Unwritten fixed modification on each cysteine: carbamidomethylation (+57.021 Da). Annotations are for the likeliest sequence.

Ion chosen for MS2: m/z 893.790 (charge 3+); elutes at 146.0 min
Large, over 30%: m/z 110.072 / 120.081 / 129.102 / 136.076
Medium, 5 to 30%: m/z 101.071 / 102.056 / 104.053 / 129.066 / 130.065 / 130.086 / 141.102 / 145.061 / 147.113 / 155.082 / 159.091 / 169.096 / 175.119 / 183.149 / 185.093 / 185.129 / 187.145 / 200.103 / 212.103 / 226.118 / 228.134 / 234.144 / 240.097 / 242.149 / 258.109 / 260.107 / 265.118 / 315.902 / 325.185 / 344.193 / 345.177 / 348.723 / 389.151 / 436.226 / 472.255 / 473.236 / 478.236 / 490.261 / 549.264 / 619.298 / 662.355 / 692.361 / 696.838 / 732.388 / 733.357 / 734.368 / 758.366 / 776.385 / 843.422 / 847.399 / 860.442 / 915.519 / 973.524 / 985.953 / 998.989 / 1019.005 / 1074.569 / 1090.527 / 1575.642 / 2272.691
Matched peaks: 147.11 -> y(1), 234.14 -> y(2), 490.26 -> y(4), 619.30 -> y(5), 732.39 -> y(6), 860.44 -> y(7), 973.52 -> y(8), 1074.57 -> y(9), 478.24 -> b(4), 549.26 -> b(5), 662.36 -> b(6), 776.39 -> b(7), 129.10 -> y(1)-H2O, 130.09 -> y(1)-NH3, 344.19 -> y(3)-H2O, 345.18 -> y(3)-NH3, 472.26 -> y(4)-H2O, 473.24 -> y(4)-NH3, 843.42 -> y(7)-NH3, 389.15 -> int(MQE), 101.07 -> imm(Q), 102.06 -> imm(E), 104.05 -> imm(M), 136.08 -> imm(Y)
Leading candidate: YAKDALNLAQMQEQTLQLEQQSK with an M+1 precursor
Probability correct: 0.90
Close rivals: -
Molecular formula: C114H188N32O40S | Matched intensity: 45% | Organism: Homo sapiens | Neutral mass: 2678.348 Da (M+1 peak) | Order taken from the database: Y1-D4, L8-Q14

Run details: Species: Homo sapiens. The sample: material: fibroblast cells; treatment: interleukin 1-beta; extract: nuclear protein fraction; method: data-dependent LC-MS/MS, Q Exactive, label-free. Enzymatic digestion was performed using trypsin. The technique used to fragment the peptides was HCD.